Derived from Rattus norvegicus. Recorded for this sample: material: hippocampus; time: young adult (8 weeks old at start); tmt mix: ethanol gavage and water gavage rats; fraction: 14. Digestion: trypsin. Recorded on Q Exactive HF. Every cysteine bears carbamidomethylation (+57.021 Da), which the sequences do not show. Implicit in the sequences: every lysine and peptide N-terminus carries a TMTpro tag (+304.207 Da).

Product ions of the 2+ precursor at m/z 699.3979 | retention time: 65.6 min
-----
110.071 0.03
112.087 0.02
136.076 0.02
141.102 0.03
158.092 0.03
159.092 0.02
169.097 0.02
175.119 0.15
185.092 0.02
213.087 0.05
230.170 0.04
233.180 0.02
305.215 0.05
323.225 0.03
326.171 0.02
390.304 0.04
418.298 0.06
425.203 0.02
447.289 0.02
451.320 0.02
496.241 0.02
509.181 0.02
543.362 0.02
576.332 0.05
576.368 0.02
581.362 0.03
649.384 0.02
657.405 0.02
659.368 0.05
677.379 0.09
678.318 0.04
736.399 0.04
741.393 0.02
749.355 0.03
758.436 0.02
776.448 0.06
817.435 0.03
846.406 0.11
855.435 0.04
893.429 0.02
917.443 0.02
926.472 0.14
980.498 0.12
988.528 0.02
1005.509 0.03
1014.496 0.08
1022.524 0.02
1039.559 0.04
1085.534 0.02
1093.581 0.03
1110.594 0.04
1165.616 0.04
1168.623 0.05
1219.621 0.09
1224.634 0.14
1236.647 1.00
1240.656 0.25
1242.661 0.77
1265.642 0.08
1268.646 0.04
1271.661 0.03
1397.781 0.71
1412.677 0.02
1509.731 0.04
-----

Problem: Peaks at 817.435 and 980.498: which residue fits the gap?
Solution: Observed difference: 163.063. Matching residue: tyrosine (Y). Residue mass: 163.063.

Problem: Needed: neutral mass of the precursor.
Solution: Subtract 1.00728 from the m/z and multiply the result by 2: 1396.781 Da.

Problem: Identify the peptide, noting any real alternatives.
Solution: IYCNALALR (high, 99%)

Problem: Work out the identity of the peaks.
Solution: 112.087 imm R-NH3, 136.076 imm Y, 158.092 y1-NH3, 175.119 y1, 305.215 intact tag, 390.304 a1, 418.298 b1, 543.362 y5, 581.362 b2, 657.405 y6, 741.393 b3, 817.435 y7, 855.435 b4, 926.472 b5, 980.498 y8, 1022.524 b6-NH3, 1039.559 b6, 1110.594 b7, 1397.781 prec

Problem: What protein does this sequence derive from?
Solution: DIS3-like exonuclease 2 (Dis3l2, A0A0G2K6W6), residues 807 to 815.

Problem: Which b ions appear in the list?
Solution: b1, b2, b3, b4, b5, b6 and b7.

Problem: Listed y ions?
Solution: y1, y5, y6, y7 and y8.

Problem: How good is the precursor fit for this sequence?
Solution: Taking 699.3983 as the calculated m/z, the error equals -0.6 ppm.